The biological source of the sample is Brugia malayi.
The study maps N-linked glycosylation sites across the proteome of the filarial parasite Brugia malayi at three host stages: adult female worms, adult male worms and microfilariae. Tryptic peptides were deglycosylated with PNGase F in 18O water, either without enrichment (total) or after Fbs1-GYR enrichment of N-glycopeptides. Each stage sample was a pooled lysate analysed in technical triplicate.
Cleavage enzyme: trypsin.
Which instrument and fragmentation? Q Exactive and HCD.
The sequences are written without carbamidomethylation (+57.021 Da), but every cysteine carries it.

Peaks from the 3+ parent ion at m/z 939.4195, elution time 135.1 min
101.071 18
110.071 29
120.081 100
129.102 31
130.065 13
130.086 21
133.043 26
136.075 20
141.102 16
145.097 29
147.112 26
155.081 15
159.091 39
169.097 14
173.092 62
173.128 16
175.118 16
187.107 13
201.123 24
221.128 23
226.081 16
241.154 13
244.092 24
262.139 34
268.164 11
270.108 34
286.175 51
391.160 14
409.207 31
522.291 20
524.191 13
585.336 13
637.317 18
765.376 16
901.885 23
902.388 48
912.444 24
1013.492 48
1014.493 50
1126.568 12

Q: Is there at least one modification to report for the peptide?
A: None to report.

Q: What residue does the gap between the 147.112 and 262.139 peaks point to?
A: The step is 115.027; aspartate (D) has residue mass 115.027 and matches it.

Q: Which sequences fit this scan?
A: TALLWEGNEPGDCCSITFQDLFDK
ID confidence: 99%

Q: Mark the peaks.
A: 147.112 -> y(1); 262.139 -> y(2); 409.207 -> y(3); 522.291 -> y(4); 637.317 -> y(5); 765.376 -> y(6); 912.444 -> y(7); 1013.492 -> y(8); 1126.568 -> y(9); 901.885 -> y(15)(2+); 173.092 -> b(2); 286.175 -> b(3); 585.336 -> b(5); 1014.493 -> b(9); 129.102 -> y(1)-18; 130.086 -> y(1)-17; 155.081 -> b(2)-18; 268.164 -> b(3)-18; 145.097 -> a(2); 173.128 -> SI-28 internal; 201.123 -> SI internal; 226.081 -> NE-18 internal; 244.092 -> NE internal; 270.108 -> PGD internal; 391.160 -> FQD internal; 101.071 -> imm Q; 120.081 -> imm F; 133.043 -> imm C(cam); 159.091 -> imm W; 902.388 -> y(15)(2+) iso1

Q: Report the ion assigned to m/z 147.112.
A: You are looking at y(1) at m/z 147.112, which corresponds to the last residue (K), charge 1+.

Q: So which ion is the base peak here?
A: The signal at m/z 120.081 corresponds to imm F, namely the immonium ion of phenylalanine.